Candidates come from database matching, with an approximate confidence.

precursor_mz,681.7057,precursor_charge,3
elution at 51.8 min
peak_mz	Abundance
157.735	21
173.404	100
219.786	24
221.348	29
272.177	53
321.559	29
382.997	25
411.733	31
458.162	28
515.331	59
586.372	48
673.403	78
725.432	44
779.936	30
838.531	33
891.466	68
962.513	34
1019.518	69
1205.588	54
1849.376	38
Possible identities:
  WIGLLAALGEGAW[Dioxidation]SANLLR: low
Observed mass: 2042.095 Da
Fragment ions:
515.331  y4
586.372  y5
673.403  y6
891.466  y7
962.513  y8
1019.518  y9
1205.588  y11
725.432  b7
838.531  b8
272.177  a2

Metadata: Sample organism: Ferrimicrobium acidiphilum DSM 19497. Recorded for this sample: strain: DSM 19497; material: cells. Digest: trypsin. Setup: Orbitrap Fusion, HCD.